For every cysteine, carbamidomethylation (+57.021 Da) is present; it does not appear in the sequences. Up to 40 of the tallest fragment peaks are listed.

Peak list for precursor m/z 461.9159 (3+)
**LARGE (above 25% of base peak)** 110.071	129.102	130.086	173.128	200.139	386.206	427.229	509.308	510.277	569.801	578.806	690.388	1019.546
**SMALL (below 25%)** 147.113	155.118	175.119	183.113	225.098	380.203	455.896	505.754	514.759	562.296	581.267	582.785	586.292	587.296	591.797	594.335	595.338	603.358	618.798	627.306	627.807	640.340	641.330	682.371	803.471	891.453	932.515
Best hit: NLHSEISGKRDK (confidence 99%)
Calculated monoisotopic mass: 1382.7266 Da
Mass error: -0.5 ppm
Bonds covered: 7 of 11
From protein: Desmoplakin (DSP, P15924)
Location: 932-943
Residues whose order the peaks leave open: N1-L2, G8-D11
Explained peaks: 147.113 y1; 603.358 y5; 690.388 y6; 803.471 y7; 932.515 y8; 1019.546 y9; 510.277 y9(2+); 578.806 y10(2+); 386.206 y10(3+); 581.267 b5; 129.102 y1-18; 130.086 y1-17; 569.801 y10-18(2+); 200.139 a2; 225.098 internal HS; 110.071 H immonium

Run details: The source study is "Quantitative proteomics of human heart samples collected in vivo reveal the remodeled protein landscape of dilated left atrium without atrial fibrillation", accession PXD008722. Organism(s): Homo sapiens. Recorded for this sample: material: right atrium biopsy; clinical group: mitral valve regurgitation; fraction: 11. Enzyme: trypsin. The mass spectrometer used was Q Exactive, with HCD as the fragmentation method.